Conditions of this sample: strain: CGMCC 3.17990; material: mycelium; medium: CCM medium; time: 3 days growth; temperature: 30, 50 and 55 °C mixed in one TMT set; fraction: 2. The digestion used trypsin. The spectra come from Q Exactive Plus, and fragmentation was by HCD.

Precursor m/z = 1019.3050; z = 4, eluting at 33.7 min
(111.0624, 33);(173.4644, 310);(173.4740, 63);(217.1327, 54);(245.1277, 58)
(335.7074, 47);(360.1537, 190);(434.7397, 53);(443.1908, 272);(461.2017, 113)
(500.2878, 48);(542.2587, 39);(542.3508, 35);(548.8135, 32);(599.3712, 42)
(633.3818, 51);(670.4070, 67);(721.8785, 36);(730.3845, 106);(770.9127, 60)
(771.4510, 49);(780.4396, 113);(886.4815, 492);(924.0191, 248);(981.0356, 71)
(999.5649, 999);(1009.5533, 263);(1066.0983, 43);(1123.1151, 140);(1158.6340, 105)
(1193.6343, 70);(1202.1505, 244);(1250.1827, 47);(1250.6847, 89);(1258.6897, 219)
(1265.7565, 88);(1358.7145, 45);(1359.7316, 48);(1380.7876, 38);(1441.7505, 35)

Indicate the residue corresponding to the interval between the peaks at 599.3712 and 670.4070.
The gap amounts to 71.0358; the matching residue is alanine (A) at residue mass 71.0371.

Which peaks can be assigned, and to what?
780.4396	y6
1265.7565	y8 +QK[+229.1629]
633.3818	y8^2+
1380.7876	y9 +D
924.0191	y13^2+
981.0356	y14^2+ +N
1009.5533	y15^2+ +G
1066.0983	y16^2+ +I
1123.1151	y17^2+ +N
1158.6340	y18^2+ +A
1202.1505	y19^2+ +S
1258.6897	y20^2+ +I
542.3508	b3 +[+229.1629]-LAQ
599.3712	b4 +G
670.4070	b5 +A
771.4510	b6 +T
886.4815	b7 +D
999.5649	b8 +L
1358.7145	b11 +PFD
1193.6343	y19-17^2+
1250.1827	y20-17^2+
1441.7505	b12-18
217.1327	int(PF-28)
245.1277	int(PF)
360.1537	int(PFD)
461.2017	int(PFDT)
1250.6847	y20-17^2+ 13C

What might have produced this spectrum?
1. [+229.1629]-LAQGATDLPFDTVISANIGNPQQLDQK[+229.1629]PITFFR 99%

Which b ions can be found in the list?
b3, b4, b5, b6, b7, b8 and b11.

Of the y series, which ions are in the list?
y6, y8, y9, y13, y14, y15, y16, y17, y18, y19 and y20.

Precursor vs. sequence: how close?
With a calculated m/z of 1019.3071, the error comes to -2.0 ppm.

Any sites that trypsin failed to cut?
No site was missed.